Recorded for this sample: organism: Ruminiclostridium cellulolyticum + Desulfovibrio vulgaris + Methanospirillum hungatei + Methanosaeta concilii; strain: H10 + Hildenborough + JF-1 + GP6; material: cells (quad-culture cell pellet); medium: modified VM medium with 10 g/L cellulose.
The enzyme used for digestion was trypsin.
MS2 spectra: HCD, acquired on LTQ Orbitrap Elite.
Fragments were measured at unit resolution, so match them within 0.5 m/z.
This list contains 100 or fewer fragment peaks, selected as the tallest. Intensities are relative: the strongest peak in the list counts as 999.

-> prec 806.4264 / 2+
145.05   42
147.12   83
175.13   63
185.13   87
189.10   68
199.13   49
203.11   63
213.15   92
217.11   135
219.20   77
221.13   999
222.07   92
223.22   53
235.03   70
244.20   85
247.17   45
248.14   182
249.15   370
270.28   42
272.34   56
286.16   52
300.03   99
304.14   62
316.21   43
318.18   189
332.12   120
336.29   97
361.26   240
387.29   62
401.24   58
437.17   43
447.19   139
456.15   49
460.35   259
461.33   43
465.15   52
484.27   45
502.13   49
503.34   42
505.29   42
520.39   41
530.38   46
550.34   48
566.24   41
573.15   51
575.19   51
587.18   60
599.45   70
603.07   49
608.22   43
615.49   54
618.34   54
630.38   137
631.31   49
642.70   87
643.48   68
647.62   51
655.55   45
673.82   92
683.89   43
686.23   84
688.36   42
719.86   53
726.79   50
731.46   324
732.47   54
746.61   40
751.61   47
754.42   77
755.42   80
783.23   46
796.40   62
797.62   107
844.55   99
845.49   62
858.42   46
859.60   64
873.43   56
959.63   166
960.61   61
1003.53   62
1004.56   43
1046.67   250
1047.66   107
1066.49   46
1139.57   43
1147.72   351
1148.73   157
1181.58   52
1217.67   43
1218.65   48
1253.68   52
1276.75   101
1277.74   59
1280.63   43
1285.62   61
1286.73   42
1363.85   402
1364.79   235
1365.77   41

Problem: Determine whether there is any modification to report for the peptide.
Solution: None.

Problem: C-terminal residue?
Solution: K = lysine.

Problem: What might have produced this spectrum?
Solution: TFSETSDITGIVLTK (almost certain)

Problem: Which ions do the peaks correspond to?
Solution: 147.12 y1+, 221.13 a2+, 248.14 y2+, 249.15 b2+, 318.18 b3-H2O+, 336.29 b3+, 361.26 y3+, 437.17 a4+, 447.19 b4-H2O+, 460.35 y4+, 461.33 y4+ iso1, 465.15 b4+, 566.24 b5+, 630.38 y6+, 631.31 y6+ iso1, 731.46 y7+, 732.47 y7+ iso1, 797.62 precursor-H2O++, 844.55 y8+, 845.49 y8+ iso1, 959.63 y9+, 960.61 y9+ iso1, 1046.67 y10+, 1047.66 y10+ iso1, 1147.72 y11+, 1148.73 y11+ iso1, 1276.75 y12+, 1277.74 y12+ iso1, 1363.85 y13+

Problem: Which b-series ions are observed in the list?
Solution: b2, b3, b4 and b5.

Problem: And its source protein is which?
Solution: Signal recognition particle receptor FtsY (ftsY, B8I7R9, Ruminiclostridium cellulolyticum), residues 241 to 255.